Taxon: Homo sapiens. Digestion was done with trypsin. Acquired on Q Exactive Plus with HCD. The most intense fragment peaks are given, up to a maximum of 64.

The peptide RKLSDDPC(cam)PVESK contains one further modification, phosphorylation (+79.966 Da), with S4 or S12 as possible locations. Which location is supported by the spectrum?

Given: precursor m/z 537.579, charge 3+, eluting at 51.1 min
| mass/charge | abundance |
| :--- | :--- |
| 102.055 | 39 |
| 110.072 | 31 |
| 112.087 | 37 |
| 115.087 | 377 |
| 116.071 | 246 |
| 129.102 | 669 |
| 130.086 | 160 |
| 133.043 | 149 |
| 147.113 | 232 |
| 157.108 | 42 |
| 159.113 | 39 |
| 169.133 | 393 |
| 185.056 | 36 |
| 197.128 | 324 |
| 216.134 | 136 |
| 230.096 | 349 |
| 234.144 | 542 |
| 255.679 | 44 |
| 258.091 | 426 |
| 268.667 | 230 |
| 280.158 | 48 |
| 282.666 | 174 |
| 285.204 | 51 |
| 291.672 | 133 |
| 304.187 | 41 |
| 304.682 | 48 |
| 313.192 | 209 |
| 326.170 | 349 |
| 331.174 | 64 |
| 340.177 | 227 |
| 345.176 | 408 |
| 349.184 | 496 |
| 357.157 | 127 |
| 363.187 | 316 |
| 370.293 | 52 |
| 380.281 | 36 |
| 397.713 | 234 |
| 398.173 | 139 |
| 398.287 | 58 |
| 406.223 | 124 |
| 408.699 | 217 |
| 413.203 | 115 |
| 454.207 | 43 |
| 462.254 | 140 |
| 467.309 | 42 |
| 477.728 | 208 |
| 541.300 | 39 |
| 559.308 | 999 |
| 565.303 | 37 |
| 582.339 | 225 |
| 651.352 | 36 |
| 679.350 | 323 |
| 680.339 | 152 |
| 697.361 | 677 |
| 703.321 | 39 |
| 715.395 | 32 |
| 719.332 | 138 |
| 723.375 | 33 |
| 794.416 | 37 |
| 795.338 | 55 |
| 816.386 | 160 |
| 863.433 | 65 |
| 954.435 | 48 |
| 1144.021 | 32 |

The modified site is S4, giving RKLS(ph)DDPC(cam)PVESK. The ions y(2) at 234.144, y(3) at 363.187 and y(5) at 559.308 fit S4 and not S12.

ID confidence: confident, 99%
What each peak is:
mz,ion
147.113,y(1)
234.144,y(2)
363.187,y(3)
462.254,y(4)
559.308,y(5)
280.158,y(5)++
719.332,y(6)
816.386,y(7)
408.699,y(7)++
285.204,b(2)
398.287,b(3)
795.338,b(6)
398.173,b(6)++
129.102,y(1)-H2O
130.086,y(1)-NH3
216.134,y(2)-H2O
345.176,y(3)-H2O
541.300,y(5)-H2O
467.309,b(4)-H3PO4
582.339,b(5)-H3PO4
291.672,b(5)-H3PO4++
697.361,b(6)-H3PO4
349.184,b(6)-H3PO4++
794.416,b(7)-H3PO4
397.713,b(7)-H3PO4++
954.435,b(8)-H3PO4
477.728,b(8)-H3PO4++
370.293,a(3)
169.133,internal-PV-CO
197.128,internal-PV
230.096,internal-PC(cam)-CO
258.091,internal-PC(cam)
326.170,internal-PVE
357.157,internal-C(cam)PV
413.203,internal-PVES
102.055,E immonium
112.087,R-NH3 immonium
133.043,C(cam) immonium